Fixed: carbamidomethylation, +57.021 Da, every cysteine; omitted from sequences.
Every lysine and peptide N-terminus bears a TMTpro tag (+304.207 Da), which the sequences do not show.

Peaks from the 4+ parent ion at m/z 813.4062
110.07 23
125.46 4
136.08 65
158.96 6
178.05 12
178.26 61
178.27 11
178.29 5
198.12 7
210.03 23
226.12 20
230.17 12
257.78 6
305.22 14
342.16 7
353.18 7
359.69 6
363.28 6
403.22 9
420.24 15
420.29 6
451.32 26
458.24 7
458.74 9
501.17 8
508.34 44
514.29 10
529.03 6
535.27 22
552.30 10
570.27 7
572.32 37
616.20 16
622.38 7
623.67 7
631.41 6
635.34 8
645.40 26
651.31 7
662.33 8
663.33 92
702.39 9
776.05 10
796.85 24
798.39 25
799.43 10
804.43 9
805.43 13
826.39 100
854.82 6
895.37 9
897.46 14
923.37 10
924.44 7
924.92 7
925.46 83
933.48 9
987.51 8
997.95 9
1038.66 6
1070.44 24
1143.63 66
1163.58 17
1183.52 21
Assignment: DDQYVPQCDDLGHFIPLQCHGK [secure, 99%]
PTMs: only the fixed ones | Matched intensity: 69% | Residues the ladder does not order: P6-L11, P16-L17
Peak labels:
* 451.32 = y_1 +K
* 508.34 = y_2 +G
* 645.40 = y_3 +H
* 805.43 = y_4 +C
* 403.22 = y_4 2+
* 933.48 = y_5 +Q
* 1143.63 = y_7 +PL
* 572.32 = y_7 2+
* 702.39 = y_9 2+ +FI
* 514.29 = y_10 3+ +H
* 799.43 = y_11 2+ +G
* 1163.58 = y_17 2+
* 776.05 = y_17 3+
* 420.24 = b_1 +D
* 535.27 = b_2 +D
* 663.33 = b_3 +Q
* 826.39 = b_4 +Y
* 925.46 = b_5 +V
* 997.95 = b_14 2+
* 458.74 = y_5-NH3 2+
* 635.34 = a_3
* 798.39 = a_4
* 897.46 = a_5
* 198.12 = int. PQ-CO
* 226.12 = int. PQ
* 342.16 = int. GHF
* 501.17 = int. PQCD
* 616.20 = int. PQCDD
* 110.07 = immonium H
* 136.08 = immonium Y
* 305.22 = tag ion

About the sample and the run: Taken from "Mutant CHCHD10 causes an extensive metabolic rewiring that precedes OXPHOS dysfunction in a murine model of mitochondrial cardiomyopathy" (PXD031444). Organism of origin: Mus musculus. Conditions of this sample: material: heart. Peptides were produced with trypsin as the protease. The instrument in this experiment was Orbitrap Fusion Lumos; ions were fragmented by HCD.